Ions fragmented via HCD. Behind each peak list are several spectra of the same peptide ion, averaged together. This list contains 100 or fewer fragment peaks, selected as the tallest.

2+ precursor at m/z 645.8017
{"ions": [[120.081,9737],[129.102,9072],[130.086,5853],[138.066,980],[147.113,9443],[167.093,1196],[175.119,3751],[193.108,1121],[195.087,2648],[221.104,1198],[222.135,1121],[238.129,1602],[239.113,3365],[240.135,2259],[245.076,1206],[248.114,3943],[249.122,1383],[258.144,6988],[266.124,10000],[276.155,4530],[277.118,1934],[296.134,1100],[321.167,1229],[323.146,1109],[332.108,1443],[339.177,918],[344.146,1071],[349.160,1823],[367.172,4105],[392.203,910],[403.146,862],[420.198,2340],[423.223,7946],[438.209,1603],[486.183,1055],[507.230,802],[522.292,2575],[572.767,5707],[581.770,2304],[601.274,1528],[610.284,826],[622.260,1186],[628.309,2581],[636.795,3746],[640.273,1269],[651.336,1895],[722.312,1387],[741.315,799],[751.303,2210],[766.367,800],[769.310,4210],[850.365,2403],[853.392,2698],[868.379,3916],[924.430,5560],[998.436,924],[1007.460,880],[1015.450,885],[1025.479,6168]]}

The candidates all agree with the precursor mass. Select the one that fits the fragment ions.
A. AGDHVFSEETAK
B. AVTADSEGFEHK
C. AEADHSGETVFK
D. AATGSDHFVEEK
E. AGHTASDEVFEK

The answer is E. In terms of matched b and y ions, the counts are 4 for A, 4 for B, 3 for C, 7 for D and 18 for E.

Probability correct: 99%
Assignments: 266.124 b(3); 120.081 immonium F; 147.113 y(1); 129.102 y(1)-H2O; 423.223 y(3); 258.144 y(2)-H2O; 1025.479 y(9); 130.086 y(1)-NH3; 924.430 y(8); 276.155 y(2); 769.310 b(8); 367.172 b(4); 248.114 b(3)-H2O; 868.379 b(9); 636.795 precursor-H2O++; 239.113 internal HT; 853.392 y(7); 195.087 internal GH; 522.292 y(4); 850.365 b(9)-H2O; 420.198 b(5)-H2O; 581.770 y(10)++; 751.303 b(8)-H2O; 277.118 internal FE; 651.336 y(5); 349.160 b(4)-H2O; 438.209 b(5); 238.129 a(3); 601.274 y(11)-H2O++; 332.108 internal SDE; 249.122 internal FE-CO; 640.273 b(7); 245.076 internal DE; 221.104 internal HT-H2O; 167.093 internal GH-CO; 622.260 b(7)-H2O; 296.134 internal GHT; 344.146 internal DEV; 339.177 a(4); 1015.450 b(10); 1007.460 y(9)-H2O; 403.146 internal ASDE; 610.284 y(11)++; 507.230 b(6)-H2O; 766.367 y(6); 741.315 a(8)